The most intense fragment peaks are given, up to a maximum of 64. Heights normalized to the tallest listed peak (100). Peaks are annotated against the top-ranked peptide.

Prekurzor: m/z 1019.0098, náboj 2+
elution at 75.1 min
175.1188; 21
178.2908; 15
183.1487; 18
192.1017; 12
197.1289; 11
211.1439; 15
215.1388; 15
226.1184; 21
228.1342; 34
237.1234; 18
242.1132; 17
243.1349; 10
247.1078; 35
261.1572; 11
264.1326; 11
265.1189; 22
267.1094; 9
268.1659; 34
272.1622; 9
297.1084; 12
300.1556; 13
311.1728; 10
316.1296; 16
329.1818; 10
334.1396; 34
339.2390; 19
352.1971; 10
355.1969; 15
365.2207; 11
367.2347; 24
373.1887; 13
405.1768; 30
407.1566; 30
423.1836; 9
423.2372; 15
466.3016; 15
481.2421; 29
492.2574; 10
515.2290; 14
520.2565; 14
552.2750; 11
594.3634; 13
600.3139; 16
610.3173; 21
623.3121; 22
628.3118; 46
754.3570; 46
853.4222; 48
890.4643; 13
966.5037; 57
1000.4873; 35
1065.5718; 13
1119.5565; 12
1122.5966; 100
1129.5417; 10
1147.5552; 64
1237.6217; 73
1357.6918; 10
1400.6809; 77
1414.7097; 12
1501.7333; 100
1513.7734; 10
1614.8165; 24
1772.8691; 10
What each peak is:
  1501.7333 y13
  1122.5966 y10
  1400.6809 y12
  1237.6217 y11
  966.5037 y8
  853.4222 y7
  754.3570 y6
  247.1078 b2-18
  334.1396 b3-18
  405.1768 b4-18
  1614.8165 y14
  265.1189 b2
  623.3121 y5
  610.3173 y11-18^2
  175.1188 y1
  237.1234 a2
  215.1388 internal LT
  423.2372 y3
  1065.5718 y9
  1414.7097 b13
  197.1289 internal LT-18
  552.2750 y4
  1772.8691 y16
  423.1836 b4
  272.1622 internal SAL
Proposed peptide: YTSALTYDGVLVMAETFR
Probability correct: 0.99
PTMs: none; Monoisotopic mass: 2035.9925 Da; Precursor mass error: +6.2 ppm; Explained intensity: 54%; Source protein: Glutamate receptor (GRIA4, A0A6J2BUQ1); Taxon: Zalophus californianus; Order not fixed by the main ion series: Y1-T2, S3-A4, T16-F17

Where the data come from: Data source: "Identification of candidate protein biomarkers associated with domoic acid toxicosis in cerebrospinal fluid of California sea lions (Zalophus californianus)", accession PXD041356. Taxon: Zalophus californianus. Proteomics of cerebrospinal fluid from stranded California sea lions to find candidate biomarkers of domoic acid toxicosis. Animals were grouped as acute toxicosis (n=8), chronic toxicosis (n=19) or no toxicosis (n=13), with 40 post-mortem CSF samples analysed label-free. Recorded for this sample: material: cerebrospinal fluid; setting: stranded animals in rehabilitation, collected post-mortem. The proteins underwent trypsin digestion. The instrument was Orbitrap Fusion Lumos.